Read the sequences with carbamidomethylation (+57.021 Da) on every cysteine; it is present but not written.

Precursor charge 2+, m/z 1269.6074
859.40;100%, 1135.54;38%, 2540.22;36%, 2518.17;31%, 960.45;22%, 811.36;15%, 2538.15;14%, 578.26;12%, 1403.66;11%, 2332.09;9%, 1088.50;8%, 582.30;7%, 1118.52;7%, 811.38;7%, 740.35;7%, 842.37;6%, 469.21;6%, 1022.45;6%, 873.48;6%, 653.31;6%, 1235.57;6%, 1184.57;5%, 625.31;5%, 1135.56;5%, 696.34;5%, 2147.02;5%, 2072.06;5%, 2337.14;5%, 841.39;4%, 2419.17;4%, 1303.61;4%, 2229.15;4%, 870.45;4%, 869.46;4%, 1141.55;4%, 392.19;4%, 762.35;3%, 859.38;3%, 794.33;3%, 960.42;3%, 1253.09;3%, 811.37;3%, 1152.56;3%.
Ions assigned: 469.21 = b4, 578.26 = y5, 582.30 = b5, 696.34 = b6, 762.35 = y7, 794.33 = b7-17, 811.36 = b7, 841.39 = y8-18, 842.37 = y8-17, 859.40 = y8, 960.45 = y9, 1022.45 = b9, 1088.50 = y10, 1118.52 = b10-17, 1135.54 = b10, 1235.57 = y11, 1303.61 = b12, 1403.66 = y13, 2332.09 = b21, 2419.17 = b22
Hits:
- TYGFLNDPNLPAFQTPPSQGWST: near certain, 99%
Formula: C117H164N28O36
Backbone bonds with an ion: 14 of 22
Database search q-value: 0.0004
Protein match: Capsid and scaffold protein (A0A6M4B771)
Location: 207-229

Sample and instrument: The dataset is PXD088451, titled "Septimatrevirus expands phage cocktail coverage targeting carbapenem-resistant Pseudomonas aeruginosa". The peptides result from digestion with trypsin. The measurements were made on timsTOF HT.